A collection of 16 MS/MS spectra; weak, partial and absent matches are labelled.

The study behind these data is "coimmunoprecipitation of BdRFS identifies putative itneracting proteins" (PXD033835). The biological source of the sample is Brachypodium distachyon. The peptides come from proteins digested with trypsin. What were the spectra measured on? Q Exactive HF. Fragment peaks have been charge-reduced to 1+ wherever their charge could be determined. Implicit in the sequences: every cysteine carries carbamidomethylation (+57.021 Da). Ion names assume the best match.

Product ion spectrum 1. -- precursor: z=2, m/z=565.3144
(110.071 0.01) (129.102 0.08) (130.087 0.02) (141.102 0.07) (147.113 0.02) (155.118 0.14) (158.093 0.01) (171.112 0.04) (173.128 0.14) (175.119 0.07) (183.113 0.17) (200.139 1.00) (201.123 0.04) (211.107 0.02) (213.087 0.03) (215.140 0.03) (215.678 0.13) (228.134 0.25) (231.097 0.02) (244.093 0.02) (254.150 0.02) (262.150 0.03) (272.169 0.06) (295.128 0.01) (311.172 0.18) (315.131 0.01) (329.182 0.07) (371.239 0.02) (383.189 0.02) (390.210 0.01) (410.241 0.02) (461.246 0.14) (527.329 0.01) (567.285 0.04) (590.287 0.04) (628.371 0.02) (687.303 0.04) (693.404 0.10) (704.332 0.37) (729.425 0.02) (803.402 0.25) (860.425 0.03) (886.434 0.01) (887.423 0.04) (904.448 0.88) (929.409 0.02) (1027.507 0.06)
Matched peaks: {"175.119": "y_1", "272.169": "y_2", "171.112": "b_2", "254.150": "b_3-H2O", "729.425": "y_7", "371.239": "y_3", "383.189": "b_4-H2O", "628.371": "y_6", "527.329": "y_5", "158.093": "y_1-NH3"}
Shortlist: {"LGTETTGVVPR": "90%"}
Mods: none; Calculated monoisotopic mass: 1128.6139 Da; Precursor error: +0.3 ppm; Residues the ladder does not order: L1-G2, T3-E4, G7-V8

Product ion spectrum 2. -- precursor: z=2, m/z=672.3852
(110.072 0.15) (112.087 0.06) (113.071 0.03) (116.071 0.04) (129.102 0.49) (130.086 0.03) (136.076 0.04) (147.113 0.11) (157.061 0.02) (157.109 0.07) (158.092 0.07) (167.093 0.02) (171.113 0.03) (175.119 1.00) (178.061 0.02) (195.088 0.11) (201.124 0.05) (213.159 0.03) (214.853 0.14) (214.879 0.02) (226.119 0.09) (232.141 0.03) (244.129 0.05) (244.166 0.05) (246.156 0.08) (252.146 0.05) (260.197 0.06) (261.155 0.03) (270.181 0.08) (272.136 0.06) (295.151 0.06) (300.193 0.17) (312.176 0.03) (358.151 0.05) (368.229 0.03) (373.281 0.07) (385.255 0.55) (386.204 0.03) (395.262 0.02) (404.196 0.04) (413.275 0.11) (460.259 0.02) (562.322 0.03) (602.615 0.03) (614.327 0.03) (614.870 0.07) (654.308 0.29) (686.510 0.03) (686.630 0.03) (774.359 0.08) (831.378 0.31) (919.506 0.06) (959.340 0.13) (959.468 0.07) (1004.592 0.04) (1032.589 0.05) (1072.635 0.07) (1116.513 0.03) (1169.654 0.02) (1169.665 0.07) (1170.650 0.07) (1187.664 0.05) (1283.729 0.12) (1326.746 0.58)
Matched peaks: {"175.119": "y_1", "110.072": "imm H", "157.109": "y_1-H2O", "158.092": "y_1-NH3", "1170.650": "y_10-NH3", "1072.635": "y_9", "919.506": "b_8", "272.136": "b_2", "112.087": "imm R-NH3", "295.151": "y_2-NH3", "1032.589": "b_9", "1187.664": "y_10", "312.176": "y_2", "562.322": "y_4", "1169.654": "b_10", "460.259": "b_8++"}
Shortlist: {"RDNGLLLHIHR": "99%"}
Mods: none; Calculated monoisotopic mass: 1342.7582 Da; Precursor error: -1.8 ppm; Residues the ladder does not order: N3-L7

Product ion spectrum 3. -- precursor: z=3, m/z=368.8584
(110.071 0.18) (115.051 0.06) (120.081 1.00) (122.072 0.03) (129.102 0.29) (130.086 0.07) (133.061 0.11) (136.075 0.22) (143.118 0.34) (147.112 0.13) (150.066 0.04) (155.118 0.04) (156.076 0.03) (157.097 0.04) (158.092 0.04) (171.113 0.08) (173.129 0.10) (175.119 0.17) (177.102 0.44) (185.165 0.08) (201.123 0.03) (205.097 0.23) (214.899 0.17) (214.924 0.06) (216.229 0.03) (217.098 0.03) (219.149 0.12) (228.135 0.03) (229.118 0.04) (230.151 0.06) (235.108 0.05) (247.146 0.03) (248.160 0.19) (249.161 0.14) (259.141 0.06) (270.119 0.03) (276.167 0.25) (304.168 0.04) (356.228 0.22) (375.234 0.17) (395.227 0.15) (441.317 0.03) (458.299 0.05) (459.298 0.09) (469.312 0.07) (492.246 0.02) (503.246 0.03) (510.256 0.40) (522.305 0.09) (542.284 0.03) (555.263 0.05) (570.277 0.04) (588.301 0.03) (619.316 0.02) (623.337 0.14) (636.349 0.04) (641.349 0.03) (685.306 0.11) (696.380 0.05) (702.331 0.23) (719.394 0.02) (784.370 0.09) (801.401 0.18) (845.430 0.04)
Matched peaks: {"120.081": "imm F", "129.102": "a_2", "276.167": "a_3", "702.331": "y_5", "801.401": "y_6", "110.071": "imm H", "133.061": "y_1", "685.306": "y_5-NH3", "784.370": "y_6-NH3", "115.051": "y_1-H2O", "555.263": "y_4", "570.277": "internal-FREH", "157.097": "b_2", "304.168": "b_3", "270.119": "y_2", "503.246": "y_8++"}
Shortlist: {"VGFVFREHN": "99%"}
Mods: none; Calculated monoisotopic mass: 1103.5512 Da; Precursor error: +1.9 ppm; Residues the ladder does not order: R6-E7

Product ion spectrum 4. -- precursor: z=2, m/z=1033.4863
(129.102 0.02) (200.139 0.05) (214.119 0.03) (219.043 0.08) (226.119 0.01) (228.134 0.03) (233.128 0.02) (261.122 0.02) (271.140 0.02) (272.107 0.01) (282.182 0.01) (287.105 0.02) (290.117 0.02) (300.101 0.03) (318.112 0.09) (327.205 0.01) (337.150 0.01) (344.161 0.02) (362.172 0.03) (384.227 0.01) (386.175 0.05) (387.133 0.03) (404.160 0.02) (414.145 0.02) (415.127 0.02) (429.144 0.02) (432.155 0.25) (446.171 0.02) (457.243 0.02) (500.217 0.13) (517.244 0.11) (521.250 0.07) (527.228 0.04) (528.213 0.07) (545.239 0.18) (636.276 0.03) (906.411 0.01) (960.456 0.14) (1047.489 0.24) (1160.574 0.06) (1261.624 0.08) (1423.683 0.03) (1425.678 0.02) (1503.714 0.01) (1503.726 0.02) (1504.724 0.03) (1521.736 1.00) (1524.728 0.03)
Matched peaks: none made
Shortlist: no confident match

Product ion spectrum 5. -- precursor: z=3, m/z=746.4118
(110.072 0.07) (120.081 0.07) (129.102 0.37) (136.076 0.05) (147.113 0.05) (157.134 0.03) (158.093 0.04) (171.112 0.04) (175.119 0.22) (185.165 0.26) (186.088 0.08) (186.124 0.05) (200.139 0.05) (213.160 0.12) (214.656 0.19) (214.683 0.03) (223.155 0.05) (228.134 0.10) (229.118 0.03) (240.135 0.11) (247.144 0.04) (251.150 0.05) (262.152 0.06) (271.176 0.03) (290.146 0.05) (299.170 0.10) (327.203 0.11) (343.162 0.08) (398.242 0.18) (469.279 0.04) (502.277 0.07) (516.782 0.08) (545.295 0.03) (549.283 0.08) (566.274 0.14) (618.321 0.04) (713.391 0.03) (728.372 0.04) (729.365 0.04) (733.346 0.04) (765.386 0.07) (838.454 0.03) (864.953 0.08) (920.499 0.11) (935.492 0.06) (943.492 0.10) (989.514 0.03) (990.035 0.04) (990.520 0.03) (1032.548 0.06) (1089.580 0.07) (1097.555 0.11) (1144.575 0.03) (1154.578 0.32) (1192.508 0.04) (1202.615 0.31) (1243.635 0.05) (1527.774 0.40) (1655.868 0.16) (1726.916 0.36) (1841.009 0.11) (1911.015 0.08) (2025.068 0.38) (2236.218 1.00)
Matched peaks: {"1527.774": "y_14", "2025.068": "y_19", "1726.916": "y_16", "1202.615": "y_11", "185.165": "a_2", "175.119": "y_1", "398.242": "b_4", "1655.868": "y_15", "213.160": "b_2", "327.203": "b_3", "920.499": "y_17++", "299.170": "internal-INA", "1911.015": "y_18", "290.146": "y_2", "158.093": "y_1-NH3", "713.391": "y_20+++"}
Shortlist: {"VINALAKPIDGRGEIIASES[Formyl]R": "20%", "VINALAKPIDGRGEIIAS[Formyl]ESR": "15%", "something unlisted": "65%"}

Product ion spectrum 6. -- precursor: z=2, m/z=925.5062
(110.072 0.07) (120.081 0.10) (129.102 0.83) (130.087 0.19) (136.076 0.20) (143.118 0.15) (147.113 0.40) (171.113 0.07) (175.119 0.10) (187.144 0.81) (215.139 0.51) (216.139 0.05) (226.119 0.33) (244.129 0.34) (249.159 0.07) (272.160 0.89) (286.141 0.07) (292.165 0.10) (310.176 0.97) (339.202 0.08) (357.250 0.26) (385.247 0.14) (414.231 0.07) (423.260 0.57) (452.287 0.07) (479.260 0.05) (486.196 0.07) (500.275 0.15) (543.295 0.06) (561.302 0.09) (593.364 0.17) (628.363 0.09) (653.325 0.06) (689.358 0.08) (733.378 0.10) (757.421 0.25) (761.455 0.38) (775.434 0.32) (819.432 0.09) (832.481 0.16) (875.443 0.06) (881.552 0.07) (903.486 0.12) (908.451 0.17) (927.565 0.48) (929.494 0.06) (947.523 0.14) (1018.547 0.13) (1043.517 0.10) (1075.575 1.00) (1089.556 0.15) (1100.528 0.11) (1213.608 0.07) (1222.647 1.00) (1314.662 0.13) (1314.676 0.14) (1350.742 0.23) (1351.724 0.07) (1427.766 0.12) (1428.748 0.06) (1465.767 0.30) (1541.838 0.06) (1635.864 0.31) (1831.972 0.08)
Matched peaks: {"1222.647": "y_12", "1075.575": "y_11", "310.176": "y_2", "272.160": "b_3", "129.102": "y_1-H2O", "187.144": "a_2", "423.260": "y_3", "215.139": "b_2", "147.113": "y_1", "761.455": "y_7", "244.129": "internal-DK", "226.119": "internal-PAG", "775.434": "b_7", "1635.864": "y_16", "1465.767": "y_14", "357.250": "a_4", "757.421": "b_7-H2O", "1350.742": "y_13", "136.076": "imm Y", "130.087": "y_1-NH3", "593.364": "y_5", "1089.556": "b_11", "500.275": "b_5", "143.118": "internal-IG-CO", "385.247": "b_4", "947.523": "y_9", "1314.662": "b_14", "1018.547": "y_10", "1427.766": "b_15", "903.486": "b_9", "120.081": "imm F", "292.165": "y_2-H2O", "628.363": "b_6", "339.202": "internal-PAGI", "286.141": "internal-GID", "171.113": "internal-IG", "414.231": "internal-GIDK", "452.287": "internal-PAGII"}
Shortlist: {"TIGIDKFGAS[Formyl]APAGIIYK": "90%"}
Mods: formylation on S10; Calculated monoisotopic mass: 1848.9986 Da; Precursor error: -0.4 ppm; Residues the ladder does not order: T1-I2, S10-A11, P12-A13

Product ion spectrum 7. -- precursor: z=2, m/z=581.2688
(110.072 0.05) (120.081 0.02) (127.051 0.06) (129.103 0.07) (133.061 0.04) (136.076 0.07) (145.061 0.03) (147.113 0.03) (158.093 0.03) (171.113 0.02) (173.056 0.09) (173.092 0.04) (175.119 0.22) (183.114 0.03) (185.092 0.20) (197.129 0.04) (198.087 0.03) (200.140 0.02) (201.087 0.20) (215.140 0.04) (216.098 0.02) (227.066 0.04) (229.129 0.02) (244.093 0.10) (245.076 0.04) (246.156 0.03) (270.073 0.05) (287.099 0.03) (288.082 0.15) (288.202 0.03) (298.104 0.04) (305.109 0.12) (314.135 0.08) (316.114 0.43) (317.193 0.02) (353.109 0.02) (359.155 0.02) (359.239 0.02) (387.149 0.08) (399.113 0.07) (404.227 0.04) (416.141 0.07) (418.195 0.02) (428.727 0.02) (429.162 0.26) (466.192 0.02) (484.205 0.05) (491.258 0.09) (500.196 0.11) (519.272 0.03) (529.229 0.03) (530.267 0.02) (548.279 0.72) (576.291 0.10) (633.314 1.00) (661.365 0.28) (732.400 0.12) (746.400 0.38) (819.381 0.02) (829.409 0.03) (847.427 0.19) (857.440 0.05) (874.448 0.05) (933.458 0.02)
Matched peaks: {"633.314": "y_6", "746.400": "y_7", "175.119": "y_1", "288.082": "b_3", "576.291": "y_5", "173.056": "b_2", "416.141": "b_4", "399.113": "b_4-NH3", "874.448": "y_8", "270.073": "b_3-H2O", "857.440": "y_8-NH3", "145.061": "a_2", "529.229": "b_5", "519.272": "y_4", "288.202": "y_2", "158.093": "y_1-NH3", "359.239": "y_3"}
Shortlist: {"N[Deamidated]GDQLGGCALR": "98%"}
Mods: deamidation on N1; Calculated monoisotopic mass: 1160.5244 Da; Precursor error: -1.2 ppm; Residues the ladder does not order: N1-G2

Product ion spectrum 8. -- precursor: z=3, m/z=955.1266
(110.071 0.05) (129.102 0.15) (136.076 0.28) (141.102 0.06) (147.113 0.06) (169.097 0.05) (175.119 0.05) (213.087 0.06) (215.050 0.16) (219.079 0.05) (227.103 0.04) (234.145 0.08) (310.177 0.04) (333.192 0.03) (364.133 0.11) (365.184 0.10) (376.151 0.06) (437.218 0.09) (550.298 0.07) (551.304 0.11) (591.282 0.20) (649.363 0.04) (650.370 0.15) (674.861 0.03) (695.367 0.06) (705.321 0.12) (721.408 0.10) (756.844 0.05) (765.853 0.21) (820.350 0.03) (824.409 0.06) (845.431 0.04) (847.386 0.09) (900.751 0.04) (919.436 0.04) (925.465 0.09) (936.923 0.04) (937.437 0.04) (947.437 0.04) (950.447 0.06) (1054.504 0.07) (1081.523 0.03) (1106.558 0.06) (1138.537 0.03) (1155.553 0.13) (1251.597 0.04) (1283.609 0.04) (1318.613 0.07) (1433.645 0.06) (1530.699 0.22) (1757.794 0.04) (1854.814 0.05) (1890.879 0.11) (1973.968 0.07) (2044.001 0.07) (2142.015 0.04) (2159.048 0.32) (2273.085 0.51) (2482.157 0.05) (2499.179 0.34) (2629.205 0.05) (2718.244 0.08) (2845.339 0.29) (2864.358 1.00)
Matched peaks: {"2273.085": "b_20", "2499.179": "b_22", "2159.048": "b_19", "591.282": "y_5", "129.102": "y_1-H2O", "705.321": "y_6", "365.184": "y_3", "234.145": "y_2", "2044.001": "b_18", "147.113": "y_1", "2482.157": "b_22-NH3", "110.071": "imm H", "2142.015": "b_19-NH3", "674.861": "b_11++", "820.350": "y_7"}
Shortlist: {"RLENFGFIQSRPGGEFHAN[Deamidated]NPEMSK": "30%", "RLENFGFIQ[Deamidated]SRPGGEFHANNPEMSK": "25%", "RLEN[Deamidated]FGFIQSRPGGEFHANNPEMSK": "25%", "something unlisted": "20%"}

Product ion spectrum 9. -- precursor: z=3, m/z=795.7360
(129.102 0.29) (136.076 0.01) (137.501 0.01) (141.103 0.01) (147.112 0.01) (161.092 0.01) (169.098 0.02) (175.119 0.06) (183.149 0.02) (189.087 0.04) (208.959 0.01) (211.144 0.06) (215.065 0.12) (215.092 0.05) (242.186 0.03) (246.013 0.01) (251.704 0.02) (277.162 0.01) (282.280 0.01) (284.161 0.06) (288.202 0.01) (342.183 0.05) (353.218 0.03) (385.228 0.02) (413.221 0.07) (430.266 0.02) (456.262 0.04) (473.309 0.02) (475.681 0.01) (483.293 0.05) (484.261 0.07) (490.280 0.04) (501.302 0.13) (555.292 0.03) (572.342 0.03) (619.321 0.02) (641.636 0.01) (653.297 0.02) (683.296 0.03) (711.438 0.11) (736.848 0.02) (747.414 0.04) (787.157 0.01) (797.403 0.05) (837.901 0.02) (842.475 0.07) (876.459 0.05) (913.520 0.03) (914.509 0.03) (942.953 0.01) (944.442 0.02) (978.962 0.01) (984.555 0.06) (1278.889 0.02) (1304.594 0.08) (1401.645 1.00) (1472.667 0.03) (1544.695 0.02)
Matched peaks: {"1401.645": "y_11", "501.302": "b_5", "711.438": "b_7", "1304.594": "y_10", "413.221": "internal-APLM", "842.475": "b_8", "484.261": "b_10-NH3++", "211.144": "internal-PL", "984.555": "b_10", "175.119": "y_1", "284.161": "b_3-H2O", "483.293": "b_5-H2O", "876.459": "y_7", "342.183": "internal-PLM", "490.280": "y_4", "747.414": "y_6", "189.087": "b_2", "913.520": "b_9", "242.186": "internal-IK", "1472.667": "y_12", "619.321": "y_5", "169.098": "internal-AP", "183.149": "internal-PL-CO", "430.266": "b_4", "736.848": "y_12++", "473.309": "a_5", "942.953": "y_16++", "288.202": "y_2", "141.103": "internal-AP-CO", "161.092": "a_2"}
Shortlist: {"STIKAPLMAAPD[Dehydrated]W[Oxidation]EEKEMALR": "85%", "something unlisted": "15%"}
Mods: dehydration on D12 and oxidation on W13; Calculated monoisotopic mass: 2384.1868 Da; Precursor error: -0.3 ppm; Residues the ladder does not order: S1-T2, I3-K4, P6-L7, D12-E14, M18-A19

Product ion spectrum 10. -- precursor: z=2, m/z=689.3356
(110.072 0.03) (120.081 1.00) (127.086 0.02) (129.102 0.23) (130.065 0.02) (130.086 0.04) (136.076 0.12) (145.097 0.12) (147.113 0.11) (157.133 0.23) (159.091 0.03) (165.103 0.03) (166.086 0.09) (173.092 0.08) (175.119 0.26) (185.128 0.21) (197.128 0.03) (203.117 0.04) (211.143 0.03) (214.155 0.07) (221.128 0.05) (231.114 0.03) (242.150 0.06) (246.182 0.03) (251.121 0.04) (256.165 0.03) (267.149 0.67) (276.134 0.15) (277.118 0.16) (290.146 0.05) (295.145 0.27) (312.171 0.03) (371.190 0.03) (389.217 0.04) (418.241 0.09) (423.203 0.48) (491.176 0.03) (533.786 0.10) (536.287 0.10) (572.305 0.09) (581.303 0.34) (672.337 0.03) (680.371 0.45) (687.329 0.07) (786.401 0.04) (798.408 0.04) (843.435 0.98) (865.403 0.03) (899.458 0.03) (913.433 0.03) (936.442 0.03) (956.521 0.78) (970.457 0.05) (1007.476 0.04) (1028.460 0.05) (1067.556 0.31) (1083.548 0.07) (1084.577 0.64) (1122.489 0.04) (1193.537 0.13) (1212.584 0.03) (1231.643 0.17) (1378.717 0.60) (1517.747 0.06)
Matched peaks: {"120.081": "imm F", "157.133": "a_2", "185.128": "b_2", "277.118": "y_2-H2O", "1193.537": "y_11", "166.086": "y_1", "1083.548": "b_11", "970.457": "b_10", "798.408": "b_8", "1007.476": "y_9", "865.403": "y_7", "256.165": "b_3", "936.442": "y_8", "913.433": "b_9", "371.190": "b_4", "1212.584": "b_12"}
Shortlist: {"ALADAAREN[Deamidated]GLEF": "98%"}
Mods: deamidation on N9; Calculated monoisotopic mass: 1376.6572 Da; Precursor error: -0.4 ppm; Residues the ladder does not order: A1-L2, R7-E8

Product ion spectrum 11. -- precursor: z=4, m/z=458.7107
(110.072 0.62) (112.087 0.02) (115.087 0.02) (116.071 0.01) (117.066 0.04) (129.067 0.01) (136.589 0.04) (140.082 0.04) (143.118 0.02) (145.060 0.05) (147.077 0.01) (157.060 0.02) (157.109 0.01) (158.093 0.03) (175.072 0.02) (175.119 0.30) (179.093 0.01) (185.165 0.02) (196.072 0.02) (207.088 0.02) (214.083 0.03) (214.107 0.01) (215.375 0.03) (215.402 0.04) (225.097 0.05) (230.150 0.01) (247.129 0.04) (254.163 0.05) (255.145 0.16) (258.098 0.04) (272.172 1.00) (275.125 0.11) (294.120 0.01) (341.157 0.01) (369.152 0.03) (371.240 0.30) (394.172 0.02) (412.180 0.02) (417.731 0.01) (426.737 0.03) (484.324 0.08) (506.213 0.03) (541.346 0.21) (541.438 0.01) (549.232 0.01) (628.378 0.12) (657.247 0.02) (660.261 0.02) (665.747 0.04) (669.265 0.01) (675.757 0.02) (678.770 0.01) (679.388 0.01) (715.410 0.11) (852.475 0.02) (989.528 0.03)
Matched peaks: none made
Shortlist: not identified

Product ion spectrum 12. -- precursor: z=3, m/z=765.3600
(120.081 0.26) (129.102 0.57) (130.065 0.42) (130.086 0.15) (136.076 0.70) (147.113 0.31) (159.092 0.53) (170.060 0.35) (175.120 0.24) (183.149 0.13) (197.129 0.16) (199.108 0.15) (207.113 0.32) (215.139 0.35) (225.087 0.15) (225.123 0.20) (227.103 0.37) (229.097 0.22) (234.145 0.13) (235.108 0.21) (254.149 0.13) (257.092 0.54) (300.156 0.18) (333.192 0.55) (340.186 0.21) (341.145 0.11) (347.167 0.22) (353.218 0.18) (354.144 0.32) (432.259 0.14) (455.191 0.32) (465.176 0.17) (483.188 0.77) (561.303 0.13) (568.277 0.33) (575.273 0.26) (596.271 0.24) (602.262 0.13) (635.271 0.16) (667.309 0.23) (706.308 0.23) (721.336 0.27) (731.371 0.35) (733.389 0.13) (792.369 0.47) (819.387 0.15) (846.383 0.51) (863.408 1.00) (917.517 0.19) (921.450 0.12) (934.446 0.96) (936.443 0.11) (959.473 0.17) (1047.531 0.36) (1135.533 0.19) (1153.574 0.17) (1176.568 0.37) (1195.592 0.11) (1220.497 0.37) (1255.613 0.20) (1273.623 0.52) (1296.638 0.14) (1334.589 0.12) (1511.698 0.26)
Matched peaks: {"136.076": "imm Y", "846.383": "y_8", "1220.497": "b_11", "731.371": "y_7", "575.273": "y_5", "175.120": "y_1", "667.309": "b_12++", "347.167": "y_3", "959.473": "y_9"}
Shortlist: {"YMGPHEAVDYGLIDGVIDGDR isolated at M+2": "90%"}
Mods: none; Calculated monoisotopic mass: 2291.0528 Da; Residues the ladder does not order: Y1-G11, G15-V16, I17-D18, G19-D20

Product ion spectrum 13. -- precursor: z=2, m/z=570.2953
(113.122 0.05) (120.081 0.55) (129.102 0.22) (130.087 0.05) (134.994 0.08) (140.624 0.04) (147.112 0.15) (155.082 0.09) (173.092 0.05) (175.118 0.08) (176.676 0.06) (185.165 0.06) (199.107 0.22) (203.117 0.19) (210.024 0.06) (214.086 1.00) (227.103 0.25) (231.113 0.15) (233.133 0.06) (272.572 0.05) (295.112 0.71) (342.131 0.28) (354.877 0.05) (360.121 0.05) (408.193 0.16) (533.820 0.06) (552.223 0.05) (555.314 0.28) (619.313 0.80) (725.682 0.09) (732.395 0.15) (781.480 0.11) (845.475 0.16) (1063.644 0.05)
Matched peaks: {"619.313": "y_5", "295.112": "b_2", "120.081": "imm F", "555.314": "y_5-CH4SO", "129.102": "y_1-H2O", "845.475": "y_7", "408.193": "b_3", "231.113": "b_2-CH4SO", "732.395": "y_6", "147.112": "y_1", "781.480": "y_7-CH4SO", "360.121": "internal-PDM[Oxidation]", "130.087": "y_1-NH3"}
Shortlist: {"FM[Oxidation]IIPDM[Oxidation]LK": "70%", "something unlisted": "30%"}

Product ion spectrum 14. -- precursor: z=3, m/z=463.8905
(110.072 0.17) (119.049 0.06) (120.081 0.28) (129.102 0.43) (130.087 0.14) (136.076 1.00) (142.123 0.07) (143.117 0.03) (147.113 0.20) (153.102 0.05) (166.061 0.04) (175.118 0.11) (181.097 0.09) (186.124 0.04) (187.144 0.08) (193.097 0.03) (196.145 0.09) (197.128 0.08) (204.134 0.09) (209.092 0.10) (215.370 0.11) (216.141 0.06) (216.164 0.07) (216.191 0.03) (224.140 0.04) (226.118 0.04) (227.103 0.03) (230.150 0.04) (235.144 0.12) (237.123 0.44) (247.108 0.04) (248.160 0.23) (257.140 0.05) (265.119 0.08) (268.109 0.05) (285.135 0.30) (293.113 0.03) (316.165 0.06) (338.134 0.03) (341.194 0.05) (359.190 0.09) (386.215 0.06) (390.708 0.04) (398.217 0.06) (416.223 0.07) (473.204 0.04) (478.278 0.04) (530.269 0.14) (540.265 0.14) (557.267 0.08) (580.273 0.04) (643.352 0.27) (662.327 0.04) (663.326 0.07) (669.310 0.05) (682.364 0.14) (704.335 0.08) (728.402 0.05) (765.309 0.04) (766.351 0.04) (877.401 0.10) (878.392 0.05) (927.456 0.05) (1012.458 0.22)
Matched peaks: none made
Shortlist: no reliable match

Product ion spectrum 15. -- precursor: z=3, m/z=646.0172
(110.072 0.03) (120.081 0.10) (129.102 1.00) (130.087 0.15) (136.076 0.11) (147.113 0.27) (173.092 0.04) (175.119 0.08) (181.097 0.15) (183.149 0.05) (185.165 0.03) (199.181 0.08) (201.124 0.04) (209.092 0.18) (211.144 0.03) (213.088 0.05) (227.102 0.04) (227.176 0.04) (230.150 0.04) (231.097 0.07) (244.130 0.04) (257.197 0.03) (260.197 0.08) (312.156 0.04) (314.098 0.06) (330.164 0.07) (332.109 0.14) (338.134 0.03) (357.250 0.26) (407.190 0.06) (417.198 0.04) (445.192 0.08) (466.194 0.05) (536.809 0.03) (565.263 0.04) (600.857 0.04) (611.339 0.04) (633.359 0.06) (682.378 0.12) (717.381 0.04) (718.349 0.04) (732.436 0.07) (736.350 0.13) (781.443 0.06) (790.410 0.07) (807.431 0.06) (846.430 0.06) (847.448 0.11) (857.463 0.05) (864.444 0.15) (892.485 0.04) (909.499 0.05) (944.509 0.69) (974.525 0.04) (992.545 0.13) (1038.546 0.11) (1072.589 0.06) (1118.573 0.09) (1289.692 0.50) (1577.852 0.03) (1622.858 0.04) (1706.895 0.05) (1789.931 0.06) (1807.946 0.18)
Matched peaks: none made
Shortlist: unassigned

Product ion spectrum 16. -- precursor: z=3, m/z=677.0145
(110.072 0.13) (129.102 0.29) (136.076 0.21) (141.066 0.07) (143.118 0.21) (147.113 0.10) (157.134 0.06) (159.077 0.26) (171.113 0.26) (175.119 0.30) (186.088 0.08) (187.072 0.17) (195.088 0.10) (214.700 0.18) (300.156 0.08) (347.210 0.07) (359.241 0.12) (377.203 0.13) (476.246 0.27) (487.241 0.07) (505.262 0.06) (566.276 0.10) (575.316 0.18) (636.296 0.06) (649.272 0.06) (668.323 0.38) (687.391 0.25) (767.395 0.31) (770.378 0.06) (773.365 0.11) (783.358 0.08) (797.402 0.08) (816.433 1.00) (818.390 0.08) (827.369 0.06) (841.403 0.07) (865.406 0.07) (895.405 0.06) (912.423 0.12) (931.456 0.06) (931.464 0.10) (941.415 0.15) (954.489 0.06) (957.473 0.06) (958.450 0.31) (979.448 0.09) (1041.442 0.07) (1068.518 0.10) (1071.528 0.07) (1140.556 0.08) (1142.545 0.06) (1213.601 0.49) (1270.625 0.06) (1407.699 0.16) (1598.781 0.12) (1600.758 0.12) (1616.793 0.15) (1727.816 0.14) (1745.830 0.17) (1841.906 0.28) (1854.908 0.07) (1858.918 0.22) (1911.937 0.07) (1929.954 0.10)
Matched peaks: {"816.433": "y_7", "1213.601": "b_11", "175.119": "y_1", "1841.906": "y_16-NH3", "159.077": "internal-EG-CO", "171.113": "b_2", "687.391": "y_6", "1858.918": "y_16", "143.118": "a_2", "187.072": "internal-EG", "1745.830": "y_15", "1616.793": "y_14", "1727.816": "y_15-H2O", "1598.781": "y_14-H2O", "359.241": "y_3", "1929.954": "y_17", "300.156": "internal-DLA", "1911.937": "y_17-H2O", "1854.908": "b_17", "931.456": "y_8"}
Shortlist: {"VALEACVQARN[Deamidated]EGRDLAR": "98%"}
Mods: deamidation on N11; Calculated monoisotopic mass: 2028.0171 Da; Precursor error: +2.3 ppm; Residues the ladder does not order: A5-R10, G13-D15, L16-A17